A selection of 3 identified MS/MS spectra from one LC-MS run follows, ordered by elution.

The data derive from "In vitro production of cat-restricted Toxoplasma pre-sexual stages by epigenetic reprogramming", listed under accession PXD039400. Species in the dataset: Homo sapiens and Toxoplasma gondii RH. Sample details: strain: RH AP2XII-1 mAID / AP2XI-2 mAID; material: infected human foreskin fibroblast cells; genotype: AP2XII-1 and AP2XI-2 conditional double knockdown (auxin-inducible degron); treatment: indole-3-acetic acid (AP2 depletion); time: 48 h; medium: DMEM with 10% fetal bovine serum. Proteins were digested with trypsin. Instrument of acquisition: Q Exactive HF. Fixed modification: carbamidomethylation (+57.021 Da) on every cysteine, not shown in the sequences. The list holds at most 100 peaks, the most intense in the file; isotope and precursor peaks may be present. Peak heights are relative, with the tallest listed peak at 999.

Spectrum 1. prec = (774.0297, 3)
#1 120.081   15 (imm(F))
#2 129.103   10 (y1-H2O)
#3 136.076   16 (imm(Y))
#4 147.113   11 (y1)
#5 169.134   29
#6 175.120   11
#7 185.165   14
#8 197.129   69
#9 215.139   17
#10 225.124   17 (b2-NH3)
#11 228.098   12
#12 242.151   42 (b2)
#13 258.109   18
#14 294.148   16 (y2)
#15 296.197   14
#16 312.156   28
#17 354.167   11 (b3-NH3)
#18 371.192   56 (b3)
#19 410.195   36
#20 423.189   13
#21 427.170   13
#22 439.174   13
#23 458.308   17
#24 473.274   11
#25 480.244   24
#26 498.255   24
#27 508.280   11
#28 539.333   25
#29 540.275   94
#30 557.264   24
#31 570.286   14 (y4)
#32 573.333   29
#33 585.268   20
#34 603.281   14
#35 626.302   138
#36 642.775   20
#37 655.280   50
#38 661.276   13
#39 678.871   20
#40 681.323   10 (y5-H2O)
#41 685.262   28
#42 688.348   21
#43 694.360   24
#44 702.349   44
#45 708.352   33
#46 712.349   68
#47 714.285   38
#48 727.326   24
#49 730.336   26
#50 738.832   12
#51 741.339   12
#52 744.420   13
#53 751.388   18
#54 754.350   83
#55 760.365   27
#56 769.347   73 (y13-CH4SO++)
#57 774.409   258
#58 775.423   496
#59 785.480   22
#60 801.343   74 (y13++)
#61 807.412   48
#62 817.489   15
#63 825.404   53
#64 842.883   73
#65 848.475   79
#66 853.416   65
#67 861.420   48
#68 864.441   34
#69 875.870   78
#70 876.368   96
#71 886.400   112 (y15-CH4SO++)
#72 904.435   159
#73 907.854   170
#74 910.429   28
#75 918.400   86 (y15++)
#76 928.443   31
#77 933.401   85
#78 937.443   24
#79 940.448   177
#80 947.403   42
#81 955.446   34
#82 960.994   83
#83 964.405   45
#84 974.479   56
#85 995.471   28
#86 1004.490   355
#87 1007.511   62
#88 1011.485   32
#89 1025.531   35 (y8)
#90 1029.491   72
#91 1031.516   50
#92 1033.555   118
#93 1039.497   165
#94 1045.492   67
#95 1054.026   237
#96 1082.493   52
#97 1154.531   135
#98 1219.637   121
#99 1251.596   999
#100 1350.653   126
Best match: LQEISFGCEDDGLREYLM[Oxidation]K selected as M+1 0.85; or another sequence or form 0.15
Intensity explained: 9%

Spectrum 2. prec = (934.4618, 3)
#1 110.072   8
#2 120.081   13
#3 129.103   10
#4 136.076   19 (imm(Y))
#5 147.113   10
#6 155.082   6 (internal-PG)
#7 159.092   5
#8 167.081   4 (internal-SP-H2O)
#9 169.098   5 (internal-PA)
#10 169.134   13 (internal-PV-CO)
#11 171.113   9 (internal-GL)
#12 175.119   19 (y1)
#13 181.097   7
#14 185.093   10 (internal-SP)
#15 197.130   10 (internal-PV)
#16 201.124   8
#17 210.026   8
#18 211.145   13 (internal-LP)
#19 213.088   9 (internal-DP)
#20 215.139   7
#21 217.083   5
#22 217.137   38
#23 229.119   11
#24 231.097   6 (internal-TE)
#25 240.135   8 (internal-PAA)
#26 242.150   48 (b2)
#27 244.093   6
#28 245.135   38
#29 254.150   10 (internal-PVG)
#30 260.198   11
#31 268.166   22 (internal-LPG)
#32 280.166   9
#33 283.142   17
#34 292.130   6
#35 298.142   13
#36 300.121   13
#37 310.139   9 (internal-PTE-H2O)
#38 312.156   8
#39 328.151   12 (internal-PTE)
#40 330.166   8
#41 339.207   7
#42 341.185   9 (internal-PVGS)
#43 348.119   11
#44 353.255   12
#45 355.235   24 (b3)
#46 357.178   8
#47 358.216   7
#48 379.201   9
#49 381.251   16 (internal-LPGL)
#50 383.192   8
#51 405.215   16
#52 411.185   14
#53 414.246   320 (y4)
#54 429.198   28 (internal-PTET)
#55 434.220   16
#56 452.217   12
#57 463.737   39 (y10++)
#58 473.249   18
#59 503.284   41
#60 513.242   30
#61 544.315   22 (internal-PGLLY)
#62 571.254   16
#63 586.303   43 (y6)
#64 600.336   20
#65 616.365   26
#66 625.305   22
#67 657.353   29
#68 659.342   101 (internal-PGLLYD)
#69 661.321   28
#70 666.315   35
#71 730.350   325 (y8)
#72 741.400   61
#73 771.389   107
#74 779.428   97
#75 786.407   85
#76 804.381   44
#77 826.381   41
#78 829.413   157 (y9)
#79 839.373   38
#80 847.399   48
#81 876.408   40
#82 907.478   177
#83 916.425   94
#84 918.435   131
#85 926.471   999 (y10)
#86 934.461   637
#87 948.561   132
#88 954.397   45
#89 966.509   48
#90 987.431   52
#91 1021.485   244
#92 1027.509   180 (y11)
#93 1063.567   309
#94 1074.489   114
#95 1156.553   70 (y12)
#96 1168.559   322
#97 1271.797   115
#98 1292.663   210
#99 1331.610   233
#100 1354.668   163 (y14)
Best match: IQLPGLLYDSGDSSPTETPVGSGDPAAR selected as M+1 0.90
Intensity explained: 40%

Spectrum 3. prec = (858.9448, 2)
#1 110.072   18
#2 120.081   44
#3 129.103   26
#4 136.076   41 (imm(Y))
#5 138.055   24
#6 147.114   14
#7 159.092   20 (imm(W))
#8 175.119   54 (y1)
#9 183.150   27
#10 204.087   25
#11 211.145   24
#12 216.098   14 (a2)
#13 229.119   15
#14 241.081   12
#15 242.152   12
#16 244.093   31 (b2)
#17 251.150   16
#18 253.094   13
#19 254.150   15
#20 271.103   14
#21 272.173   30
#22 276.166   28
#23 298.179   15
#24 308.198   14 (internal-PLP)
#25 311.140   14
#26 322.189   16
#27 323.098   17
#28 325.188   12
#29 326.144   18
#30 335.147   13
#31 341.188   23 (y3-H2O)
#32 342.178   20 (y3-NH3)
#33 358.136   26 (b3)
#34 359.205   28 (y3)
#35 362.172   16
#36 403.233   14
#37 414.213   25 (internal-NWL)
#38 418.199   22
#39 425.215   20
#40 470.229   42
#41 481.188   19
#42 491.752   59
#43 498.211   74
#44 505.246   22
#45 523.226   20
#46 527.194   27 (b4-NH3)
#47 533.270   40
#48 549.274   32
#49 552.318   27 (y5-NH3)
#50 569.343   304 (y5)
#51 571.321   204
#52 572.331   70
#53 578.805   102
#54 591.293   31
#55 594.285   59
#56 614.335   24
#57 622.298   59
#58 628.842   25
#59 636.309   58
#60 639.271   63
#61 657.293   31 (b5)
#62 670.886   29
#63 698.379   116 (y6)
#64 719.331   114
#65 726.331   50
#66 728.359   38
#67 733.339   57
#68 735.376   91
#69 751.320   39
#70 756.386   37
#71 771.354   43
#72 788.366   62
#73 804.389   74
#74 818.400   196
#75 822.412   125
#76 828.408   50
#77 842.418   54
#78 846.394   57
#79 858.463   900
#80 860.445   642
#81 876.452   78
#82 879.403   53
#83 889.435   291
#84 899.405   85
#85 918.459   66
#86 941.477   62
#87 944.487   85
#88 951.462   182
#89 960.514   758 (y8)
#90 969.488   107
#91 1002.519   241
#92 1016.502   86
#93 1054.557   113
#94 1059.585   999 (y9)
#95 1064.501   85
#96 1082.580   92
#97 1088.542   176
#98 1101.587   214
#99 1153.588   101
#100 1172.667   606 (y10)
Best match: ENNWLVVYEPLPSR selected as M+1 0.98
Intensity explained: 33%